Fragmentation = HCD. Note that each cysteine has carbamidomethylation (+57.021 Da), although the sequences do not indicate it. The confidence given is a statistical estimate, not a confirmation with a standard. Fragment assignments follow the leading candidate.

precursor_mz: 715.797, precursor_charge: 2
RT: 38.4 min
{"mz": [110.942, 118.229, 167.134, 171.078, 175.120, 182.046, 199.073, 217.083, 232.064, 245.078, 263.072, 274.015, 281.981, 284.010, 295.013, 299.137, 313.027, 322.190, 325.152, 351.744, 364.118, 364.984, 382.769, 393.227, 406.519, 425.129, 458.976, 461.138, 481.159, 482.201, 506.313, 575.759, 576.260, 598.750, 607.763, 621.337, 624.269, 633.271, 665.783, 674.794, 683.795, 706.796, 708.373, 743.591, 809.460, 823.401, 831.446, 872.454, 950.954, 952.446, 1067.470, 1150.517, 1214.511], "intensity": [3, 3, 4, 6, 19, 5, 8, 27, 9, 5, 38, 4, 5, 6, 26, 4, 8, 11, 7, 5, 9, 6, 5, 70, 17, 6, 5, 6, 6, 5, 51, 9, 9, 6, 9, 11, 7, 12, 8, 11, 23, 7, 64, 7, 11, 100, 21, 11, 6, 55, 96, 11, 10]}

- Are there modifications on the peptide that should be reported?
  Yes, record oxidation on M3.

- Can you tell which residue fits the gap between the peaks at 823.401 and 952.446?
  That is a gap of 129.045, so it matches glutamate (E) (residue mass 129.043).

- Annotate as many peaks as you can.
  175.120 (y1 +R), 322.190 (y2 +F), 393.227 (y3 +A), 506.313 (y4 +I), 621.337 (y5 +D), 708.373 (y6 +S), 823.401 (y7 +D), 952.446 (y8 +E), 1067.470 (y9 +D), 1214.511 (y10 +M[+15.9949]), 607.763 (y10(2+)), 217.083 (b2 +TD), 364.118 (b3 +M[+15.9949]), 1150.517 (y10-CH4SO), 575.759 (y10-CH4SO(2+)), 598.750 (y10-H2O(2+)), 199.073 (b2-H2O), 461.138 (b4-H2O), 683.795 (precursor-CH4SO(2+)), 706.796 (precursor-H2O(2+)), 245.078 (int. DE), 263.072 (int. DM[+15.9949]), 576.260 (y10-CH4SO(2+) 13C)

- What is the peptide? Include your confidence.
  TDM[+15.9949]DEDSDIAFR - 0.99

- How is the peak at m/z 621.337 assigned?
  The peak at m/z 621.337 is y5: the last 5 residues (DIAFR), charge 1+.

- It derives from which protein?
  Galactoside-binding soluble lectin 13 (LGALS13, Q9UHV8), residues 42 to 53.

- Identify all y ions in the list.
  y1, y2, y3, y4, y5, y6, y7, y8, y9 and y10.

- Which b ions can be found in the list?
  b2 and b3.